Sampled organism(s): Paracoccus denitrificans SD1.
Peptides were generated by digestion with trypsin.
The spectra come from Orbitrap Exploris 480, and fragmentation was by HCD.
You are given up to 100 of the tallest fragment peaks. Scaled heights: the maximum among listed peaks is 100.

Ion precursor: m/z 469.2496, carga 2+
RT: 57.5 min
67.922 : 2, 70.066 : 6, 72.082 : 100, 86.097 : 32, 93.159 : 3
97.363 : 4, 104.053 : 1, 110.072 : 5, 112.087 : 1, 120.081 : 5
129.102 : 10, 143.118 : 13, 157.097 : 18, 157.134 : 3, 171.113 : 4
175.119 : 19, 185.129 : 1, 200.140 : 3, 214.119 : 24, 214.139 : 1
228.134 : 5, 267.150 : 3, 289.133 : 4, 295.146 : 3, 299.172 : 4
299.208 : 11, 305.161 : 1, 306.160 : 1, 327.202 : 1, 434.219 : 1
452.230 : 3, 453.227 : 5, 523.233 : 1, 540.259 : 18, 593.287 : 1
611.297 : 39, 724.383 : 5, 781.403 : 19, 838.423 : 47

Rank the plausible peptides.
VGGLASFMR
Confidence: 99%
Competing matches: none

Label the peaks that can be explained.
72.082 is imm V | 838.423 is y8 | 611.297 is y5 | 86.097 is imm L/I | 214.119 is b3 | 175.119 is y1 | 781.403 is y7 | 157.097 is b2 | 540.259 is y4 | 143.118 is internal GL-CO | 299.208 is a4 | 129.102 is a2 | 120.081 is imm F | 228.134 is internal GGL | 453.227 is y3 | 724.383 is y6 | 299.172 is internal GGLA | 171.113 is internal GL | 289.133 is y2-NH3 | 157.134 is internal LA-CO | 112.087 is imm R-NH3 | 523.233 is y4-NH3 | 306.160 is y2 | 327.202 is b4 | 593.287 is y5-H2O | 104.053 is imm M | 185.129 is internal LA